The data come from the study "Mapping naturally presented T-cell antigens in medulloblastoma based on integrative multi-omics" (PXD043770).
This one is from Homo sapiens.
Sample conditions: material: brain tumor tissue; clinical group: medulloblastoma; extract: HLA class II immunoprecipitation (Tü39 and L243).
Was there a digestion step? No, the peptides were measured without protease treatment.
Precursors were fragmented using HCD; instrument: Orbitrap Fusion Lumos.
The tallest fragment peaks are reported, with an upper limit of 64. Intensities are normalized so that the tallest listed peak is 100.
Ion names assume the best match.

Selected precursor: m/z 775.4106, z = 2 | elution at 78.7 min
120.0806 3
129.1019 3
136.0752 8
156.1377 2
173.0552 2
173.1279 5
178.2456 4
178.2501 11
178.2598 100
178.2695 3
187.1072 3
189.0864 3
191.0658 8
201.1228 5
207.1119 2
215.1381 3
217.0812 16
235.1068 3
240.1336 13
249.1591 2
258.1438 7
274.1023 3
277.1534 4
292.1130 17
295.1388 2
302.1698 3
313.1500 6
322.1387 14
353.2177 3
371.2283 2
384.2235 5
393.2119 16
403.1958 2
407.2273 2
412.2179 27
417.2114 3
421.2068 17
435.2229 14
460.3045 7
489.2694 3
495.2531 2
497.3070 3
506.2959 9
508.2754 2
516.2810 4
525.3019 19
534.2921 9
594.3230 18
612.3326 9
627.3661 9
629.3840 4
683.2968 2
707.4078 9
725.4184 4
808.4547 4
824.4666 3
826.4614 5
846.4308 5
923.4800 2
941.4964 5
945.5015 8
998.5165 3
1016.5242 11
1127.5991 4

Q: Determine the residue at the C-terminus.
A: That is glycine (G).

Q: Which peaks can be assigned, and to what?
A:
- int PTNV, 412.22
- int PTNVI, 525.30
- b4, 421.21
- y3, 292.11
- a4, 393.21
- int SAY, 322.14
- int SAYI, 435.22
- b3-H2O, 240.13
- y10, 1016.52
- b5, 534.29
- int PTNVIS, 612.33
- a5, 506.30
- b9, 945.50
- y2, 191.07
- imm. Y, 136.08
- b3, 258.14
- int PTN, 313.15
- b8, 846.43
- b11-H2O, 1127.60
- b5-H2O, 516.28
- int SIT, 302.17
- y10-H2O, 998.52
- b2, 187.11
- y3-H2O, 274.10
- int PTN-H2O, 295.14
- b4-H2O, 403.20
- y2-H2O, 173.06

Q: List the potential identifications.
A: VSAYIPTNVISITDG
Conf.: secure, 99%